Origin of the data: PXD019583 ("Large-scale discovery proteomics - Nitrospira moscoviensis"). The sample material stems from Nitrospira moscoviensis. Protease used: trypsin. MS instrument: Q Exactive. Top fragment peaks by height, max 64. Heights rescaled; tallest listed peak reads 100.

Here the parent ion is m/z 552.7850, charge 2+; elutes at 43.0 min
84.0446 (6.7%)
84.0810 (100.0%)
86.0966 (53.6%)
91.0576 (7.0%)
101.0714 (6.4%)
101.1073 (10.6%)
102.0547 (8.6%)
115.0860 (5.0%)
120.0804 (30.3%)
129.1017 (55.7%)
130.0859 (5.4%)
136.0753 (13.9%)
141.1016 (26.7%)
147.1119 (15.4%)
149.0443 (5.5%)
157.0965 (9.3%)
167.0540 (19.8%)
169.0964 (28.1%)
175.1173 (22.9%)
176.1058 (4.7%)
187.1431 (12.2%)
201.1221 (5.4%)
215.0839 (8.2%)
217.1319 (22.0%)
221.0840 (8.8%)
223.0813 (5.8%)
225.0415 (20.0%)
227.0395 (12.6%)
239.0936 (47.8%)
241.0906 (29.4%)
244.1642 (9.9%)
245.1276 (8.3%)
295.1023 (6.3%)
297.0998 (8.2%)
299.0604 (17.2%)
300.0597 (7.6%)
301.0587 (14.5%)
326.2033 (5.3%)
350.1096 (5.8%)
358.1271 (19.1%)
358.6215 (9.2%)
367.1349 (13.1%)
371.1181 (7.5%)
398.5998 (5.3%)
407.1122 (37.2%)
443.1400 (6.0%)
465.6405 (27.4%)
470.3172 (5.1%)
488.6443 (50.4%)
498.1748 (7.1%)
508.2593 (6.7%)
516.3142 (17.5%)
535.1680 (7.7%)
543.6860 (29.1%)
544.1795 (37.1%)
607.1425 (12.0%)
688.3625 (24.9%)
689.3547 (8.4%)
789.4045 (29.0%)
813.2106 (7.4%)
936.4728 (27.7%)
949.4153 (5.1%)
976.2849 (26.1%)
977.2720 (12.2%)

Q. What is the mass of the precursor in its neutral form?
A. 1103.555 Da, obtained as 2 × (m/z − 1.00728).

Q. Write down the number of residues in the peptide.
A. It has 10 residues.

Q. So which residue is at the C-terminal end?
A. R = arginine.

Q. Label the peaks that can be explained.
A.
175.1173 y1
516.3142 y4
688.3625 y6
789.4045 y7
936.4728 y8
169.0964 b2
508.2593 y9-H2O++
141.1016 a2
84.0446 E-H2O immonium
86.0966 L/I immonium
102.0547 E immonium
120.0804 F immonium

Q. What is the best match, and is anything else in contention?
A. APFTGDVIER
ID confidence: very strong

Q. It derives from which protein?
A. Uncharacterized protein (NITMOv2_1626, A0A0K2GAS9), residues 218 to 227.

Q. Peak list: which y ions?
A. y1, y4, y6, y7 and y8.

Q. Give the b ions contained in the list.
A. b2.

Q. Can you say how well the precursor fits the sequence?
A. We calculate m/z 552.7878, so the error is -5.1 ppm.